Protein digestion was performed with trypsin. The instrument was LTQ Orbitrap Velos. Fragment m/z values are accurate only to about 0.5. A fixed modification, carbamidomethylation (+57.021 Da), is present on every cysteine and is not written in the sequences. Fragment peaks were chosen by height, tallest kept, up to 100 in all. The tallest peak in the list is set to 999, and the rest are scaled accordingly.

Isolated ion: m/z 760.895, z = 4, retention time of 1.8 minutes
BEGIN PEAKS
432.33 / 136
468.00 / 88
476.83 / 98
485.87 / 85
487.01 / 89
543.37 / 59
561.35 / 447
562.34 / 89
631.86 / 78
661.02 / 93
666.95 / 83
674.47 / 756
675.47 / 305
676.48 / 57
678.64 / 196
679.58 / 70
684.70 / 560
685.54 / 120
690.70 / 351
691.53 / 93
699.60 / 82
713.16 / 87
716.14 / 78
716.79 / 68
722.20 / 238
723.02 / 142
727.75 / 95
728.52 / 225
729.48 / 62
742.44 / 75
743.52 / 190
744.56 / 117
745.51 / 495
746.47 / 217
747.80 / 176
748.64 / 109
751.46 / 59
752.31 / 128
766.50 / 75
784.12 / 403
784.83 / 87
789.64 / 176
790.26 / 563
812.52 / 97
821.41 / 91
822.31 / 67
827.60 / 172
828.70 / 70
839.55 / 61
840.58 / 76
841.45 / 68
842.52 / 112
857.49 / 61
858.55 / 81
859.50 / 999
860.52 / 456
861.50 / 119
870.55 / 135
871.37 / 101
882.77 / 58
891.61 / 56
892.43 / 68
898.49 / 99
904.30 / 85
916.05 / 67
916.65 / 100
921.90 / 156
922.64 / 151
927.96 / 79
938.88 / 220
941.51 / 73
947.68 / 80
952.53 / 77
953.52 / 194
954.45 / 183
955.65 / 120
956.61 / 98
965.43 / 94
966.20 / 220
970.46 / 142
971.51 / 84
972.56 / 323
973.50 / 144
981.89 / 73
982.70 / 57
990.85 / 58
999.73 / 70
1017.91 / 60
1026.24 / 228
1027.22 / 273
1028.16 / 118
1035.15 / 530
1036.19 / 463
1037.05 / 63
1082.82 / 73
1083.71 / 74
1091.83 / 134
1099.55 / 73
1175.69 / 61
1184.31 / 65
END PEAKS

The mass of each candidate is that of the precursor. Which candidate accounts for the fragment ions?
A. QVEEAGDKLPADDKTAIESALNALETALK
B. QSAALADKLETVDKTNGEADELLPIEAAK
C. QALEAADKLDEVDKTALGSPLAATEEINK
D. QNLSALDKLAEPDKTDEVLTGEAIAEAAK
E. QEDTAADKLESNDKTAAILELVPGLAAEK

QVEEAGDKLPADDKTAIESALNALETALK, listed as A.

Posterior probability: 0.99
Peak identities:
859.50	y8
674.47	y6
1035.15	b20 2+
745.51	y7
860.52	y8 isotope
561.35	y5
690.70	b20 3+
972.56	y9
675.47	y6 isotope
746.47	y7 isotope
953.52	b9-NH3
973.50	y9 isotope
970.46	b9
432.33	y4
1091.83	b21 2+
842.52	y8-NH3
562.34	y5 isotope
485.87	b9 2+
971.51	b9 isotope
999.73	b19 2+
1184.31	b23 2+
857.49	b8
543.37	y5-H2O
891.61	b17 2+